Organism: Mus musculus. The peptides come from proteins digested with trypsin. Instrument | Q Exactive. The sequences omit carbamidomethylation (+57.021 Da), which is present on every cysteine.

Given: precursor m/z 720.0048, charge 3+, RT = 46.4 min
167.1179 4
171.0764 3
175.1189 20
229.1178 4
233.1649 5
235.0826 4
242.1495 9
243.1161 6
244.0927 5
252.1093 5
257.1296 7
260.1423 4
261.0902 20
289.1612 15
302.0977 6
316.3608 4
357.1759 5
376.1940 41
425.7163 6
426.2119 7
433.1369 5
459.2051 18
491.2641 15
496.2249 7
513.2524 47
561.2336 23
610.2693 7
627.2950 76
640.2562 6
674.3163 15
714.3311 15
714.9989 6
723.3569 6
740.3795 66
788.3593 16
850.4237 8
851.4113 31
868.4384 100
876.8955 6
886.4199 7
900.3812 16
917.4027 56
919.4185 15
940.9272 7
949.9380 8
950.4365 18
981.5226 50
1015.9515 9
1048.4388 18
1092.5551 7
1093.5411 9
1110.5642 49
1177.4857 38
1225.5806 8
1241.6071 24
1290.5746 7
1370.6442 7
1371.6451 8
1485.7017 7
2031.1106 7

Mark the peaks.
175.12	y(1)
229.12	internal DL
242.15	internal IQ
243.12	b(2)-17
244.09	internal NE
252.11	internal NH
257.13	y(4)^2+
260.14	b(2)
261.09	internal ME
289.16	y(2)
302.10	internal EGD
357.18	internal LNE
376.19	y(3)
425.72	y(7)-18^2+
426.21	y(7)-17^2+
433.14	internal MEGD
459.21	b(8)^2+
491.26	y(8)^2+
496.22	y(4)-17
513.25	y(4)
561.23	b(5)
610.27	y(5)-17
627.30	y(5)
674.32	b(6)
714.33	precursor-17^3+
723.36	y(6)-17
740.38	y(6)
788.36	b(7)
850.42	y(7)-18
851.41	y(7)-17
868.44	y(7)
876.90	y(15)-17^2+
900.38	b(8)-17
917.40	b(8)
940.93	y(16)-18^2+
949.94	y(16)^2+
981.52	y(8)
1048.44	b(9)
1092.56	y(9)-18
1093.54	y(9)-17
1110.56	y(9)
1177.49	b(10)
1241.61	y(10)
1290.57	b(11)
1370.64	y(11)
1371.65	y(11) isotope

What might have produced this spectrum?
  KMEGDLNEMEIQLNHSNR	high

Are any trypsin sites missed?
1 (after K1).

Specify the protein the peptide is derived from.
Myosin-2 (Myh2, G3UW82), residues 1624 to 1641; number of other genes with the same peptide: 1.

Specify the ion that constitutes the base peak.
Peak at m/z 868.4384, assigned y(7): the last 7 residues (QLNHSNR), charge 1+.